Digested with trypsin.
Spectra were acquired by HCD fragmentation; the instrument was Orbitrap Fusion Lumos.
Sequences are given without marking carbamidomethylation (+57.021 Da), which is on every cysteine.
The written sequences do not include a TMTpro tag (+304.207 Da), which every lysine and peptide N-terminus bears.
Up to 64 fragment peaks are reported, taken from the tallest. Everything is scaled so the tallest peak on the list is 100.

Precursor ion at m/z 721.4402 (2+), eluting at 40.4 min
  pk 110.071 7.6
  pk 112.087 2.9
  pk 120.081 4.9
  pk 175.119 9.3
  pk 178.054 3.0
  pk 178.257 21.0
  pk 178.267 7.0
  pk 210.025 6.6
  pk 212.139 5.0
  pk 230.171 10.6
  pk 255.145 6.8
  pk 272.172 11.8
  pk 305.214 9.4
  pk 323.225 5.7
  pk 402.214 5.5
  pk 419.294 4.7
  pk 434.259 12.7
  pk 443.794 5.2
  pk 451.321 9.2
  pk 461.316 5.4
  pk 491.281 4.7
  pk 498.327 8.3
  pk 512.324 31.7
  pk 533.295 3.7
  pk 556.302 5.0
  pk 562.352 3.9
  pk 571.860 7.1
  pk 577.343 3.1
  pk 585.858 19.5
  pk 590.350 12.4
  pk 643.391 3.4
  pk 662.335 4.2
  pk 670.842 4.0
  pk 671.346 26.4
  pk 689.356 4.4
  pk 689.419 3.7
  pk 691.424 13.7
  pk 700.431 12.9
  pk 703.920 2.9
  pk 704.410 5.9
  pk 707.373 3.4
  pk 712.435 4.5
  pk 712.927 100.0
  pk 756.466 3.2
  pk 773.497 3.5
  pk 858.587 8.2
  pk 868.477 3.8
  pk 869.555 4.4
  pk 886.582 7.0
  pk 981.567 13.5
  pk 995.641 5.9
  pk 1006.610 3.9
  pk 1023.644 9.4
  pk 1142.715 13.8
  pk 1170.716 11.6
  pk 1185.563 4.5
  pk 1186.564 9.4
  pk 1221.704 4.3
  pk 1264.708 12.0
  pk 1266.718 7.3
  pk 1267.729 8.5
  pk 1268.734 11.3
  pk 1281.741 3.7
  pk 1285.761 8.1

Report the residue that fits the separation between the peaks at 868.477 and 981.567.
gap=113.090; residue=leucine or isoleucine (L/I); residue mass=113.084

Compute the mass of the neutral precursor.
1440.866 Da, obtained as 2 × (m/z − 1.00728).

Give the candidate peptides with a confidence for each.
RLAQIHFPR (very high, 99%)

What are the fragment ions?
712.927 = parent-NH3++; 512.324 = b6++; 585.858 = b7++; 1142.715 = a7; 981.567 = y8; 272.172 = y2; 1170.716 = b7; 305.214 = cleaved tag; 1023.644 = b6; 175.119 = y1; 858.587 = a5; 110.071 = imm(H); 886.582 = b5; 255.145 = y2-NH3; 995.641 = a6; 402.214 = y3-NH3; 461.316 = b1; 443.794 = b5++; 556.302 = y4; 120.081 = imm(F); 491.281 = y8++; 712.435 = parent-H2O++; 869.555 = b5-NH3; 1006.610 = b6-NH3; 868.477 = y7; 773.497 = b4; 756.466 = b4-NH3; 577.343 = b7-NH3++; 112.087 = imm(R-NH3)

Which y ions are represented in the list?
y1, y2, y4, y7 and y8.

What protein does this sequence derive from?
Alpha-1-antitrypsin 1-1 (Serpina1a, P07758), residues 300 to 308 (other genes whose proteins hold it: 1).